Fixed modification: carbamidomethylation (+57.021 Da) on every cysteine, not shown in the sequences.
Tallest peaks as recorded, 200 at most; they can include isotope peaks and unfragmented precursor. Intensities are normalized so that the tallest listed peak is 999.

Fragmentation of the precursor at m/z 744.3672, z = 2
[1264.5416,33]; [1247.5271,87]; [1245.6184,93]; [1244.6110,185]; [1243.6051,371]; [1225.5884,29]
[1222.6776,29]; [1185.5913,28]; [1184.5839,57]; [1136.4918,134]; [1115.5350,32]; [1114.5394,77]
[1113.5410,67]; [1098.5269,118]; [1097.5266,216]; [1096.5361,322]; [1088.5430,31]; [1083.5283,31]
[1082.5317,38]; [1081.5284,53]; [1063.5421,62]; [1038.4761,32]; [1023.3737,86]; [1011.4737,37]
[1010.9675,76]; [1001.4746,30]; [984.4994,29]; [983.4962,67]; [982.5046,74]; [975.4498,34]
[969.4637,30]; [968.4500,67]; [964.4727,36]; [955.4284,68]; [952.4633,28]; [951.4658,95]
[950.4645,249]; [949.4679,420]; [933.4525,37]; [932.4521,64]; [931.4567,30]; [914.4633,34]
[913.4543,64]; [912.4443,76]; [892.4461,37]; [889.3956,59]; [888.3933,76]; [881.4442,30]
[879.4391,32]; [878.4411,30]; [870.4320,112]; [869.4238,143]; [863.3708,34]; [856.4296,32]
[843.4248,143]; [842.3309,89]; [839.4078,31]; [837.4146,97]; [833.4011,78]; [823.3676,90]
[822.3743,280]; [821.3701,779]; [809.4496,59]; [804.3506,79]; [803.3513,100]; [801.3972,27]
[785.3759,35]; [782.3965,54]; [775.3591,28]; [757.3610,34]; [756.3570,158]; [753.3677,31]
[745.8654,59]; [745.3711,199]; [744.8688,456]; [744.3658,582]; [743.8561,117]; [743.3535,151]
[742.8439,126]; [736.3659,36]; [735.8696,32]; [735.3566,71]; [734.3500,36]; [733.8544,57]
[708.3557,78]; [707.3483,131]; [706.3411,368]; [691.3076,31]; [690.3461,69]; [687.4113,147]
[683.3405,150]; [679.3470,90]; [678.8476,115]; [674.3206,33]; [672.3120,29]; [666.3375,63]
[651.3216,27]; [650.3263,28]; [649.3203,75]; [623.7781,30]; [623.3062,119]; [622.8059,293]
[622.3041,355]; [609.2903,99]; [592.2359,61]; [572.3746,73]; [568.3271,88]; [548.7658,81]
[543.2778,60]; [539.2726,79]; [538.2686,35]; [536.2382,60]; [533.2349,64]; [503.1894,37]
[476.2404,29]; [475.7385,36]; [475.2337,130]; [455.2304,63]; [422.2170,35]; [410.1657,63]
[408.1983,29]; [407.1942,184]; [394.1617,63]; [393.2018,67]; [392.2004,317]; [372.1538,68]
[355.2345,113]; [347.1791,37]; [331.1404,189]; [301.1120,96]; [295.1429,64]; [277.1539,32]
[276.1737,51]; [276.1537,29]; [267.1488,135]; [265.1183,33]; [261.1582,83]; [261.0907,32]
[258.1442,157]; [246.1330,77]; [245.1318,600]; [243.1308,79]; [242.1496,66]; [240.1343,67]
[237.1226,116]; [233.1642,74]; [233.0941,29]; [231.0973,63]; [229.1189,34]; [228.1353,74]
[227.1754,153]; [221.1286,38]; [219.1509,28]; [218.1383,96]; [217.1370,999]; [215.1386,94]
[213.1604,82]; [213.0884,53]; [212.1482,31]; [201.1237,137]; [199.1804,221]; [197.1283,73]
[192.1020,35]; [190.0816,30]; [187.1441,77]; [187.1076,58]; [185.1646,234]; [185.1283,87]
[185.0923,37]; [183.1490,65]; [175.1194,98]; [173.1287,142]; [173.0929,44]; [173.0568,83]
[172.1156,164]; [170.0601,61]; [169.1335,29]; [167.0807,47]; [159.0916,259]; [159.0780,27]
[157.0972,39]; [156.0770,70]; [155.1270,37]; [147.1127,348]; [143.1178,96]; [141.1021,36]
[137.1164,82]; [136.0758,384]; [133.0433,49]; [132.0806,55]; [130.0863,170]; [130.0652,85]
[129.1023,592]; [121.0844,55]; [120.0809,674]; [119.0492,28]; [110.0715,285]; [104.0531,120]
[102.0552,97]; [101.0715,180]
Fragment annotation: y1 = 147.11 | y2 = 276.15 | y3 = 407.19 | y4 = 536.24 | y5 = 649.32 | y6 = 706.34 | y7 = 821.37 | y8 = 949.47 | y8++ = 475.23 | y9 = 1096.54 | y9++ = 548.77 | y10 = 1243.61 | y10++ = 622.30 | y11++ = 678.85 | b2 = 245.13 | b3 = 392.20 | b4 = 539.27 | b6 = 782.40 | b7 = 839.41 | b9 = 1081.53 | y1-H2O = 129.10 | y1-NH3 = 130.09 | y2-H2O = 258.14 | y7-H2O = 803.35 | y8-H2O = 931.46 | y8-NH3 = 932.45 | y10-H2O = 1225.59 | b9-H2O = 1063.54 | a2 = 217.14 | parent-H2O++ = 735.36 | parent++ = 744.37 | int. DG = 173.06 | int. EM-CO = 233.09 | int. IF-CO = 233.16 | int. EM = 261.09 | int. IF = 261.16 | int. FF-CO = 267.15 | int. FF = 295.14 | int. FFKD = 538.27 | imm. E = 102.06 | imm. M = 104.05 | imm. F = 120.08 | imm. F M+1 = 121.08 | a2 M+1 = 218.14 | b2 M+1 = 246.13 | b3 M+1 = 393.20 | y3 M+1 = 408.20 | y8++ M+1 = 475.74 | y8++ M+2 = 476.24 | y10++ M+1 = 622.81 | y10++ M+2 = 623.31 | y5 M+1 = 650.33 | y11++ M+1 = 679.35 | y6 M+1 = 707.35 | y6 M+2 = 708.36 | parent++ M+1 = 744.87 | parent++ M+2 = 745.37 | y7-H2O M+1 = 804.35 | y7 M+1 = 822.37 | y8-NH3 M+1 = 933.45 | y8 M+1 = 950.46 | y8 M+2 = 951.47 | y8 M+3 = 952.46 | b9 M+1 = 1082.53 | b9 M+2 = 1083.53 | y10 M+1 = 1244.61 | y10 M+2 = 1245.62
Interpretation: MIFFKDGLEMEK - almost certain
Molecular formula: C68H106N14O19S2; Error: -0.1 ppm; Matched intensity: 54%; Precursor neutral mass: 1486.720 Da

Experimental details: The analysed material came from Homo sapiens. Sample details: material: FFPE prostate tissue; extract: whole cell protein extract; method: super-SILAC spike-in, SAX fractionation, Q Exactive. Fragmentation was carried out by HCD.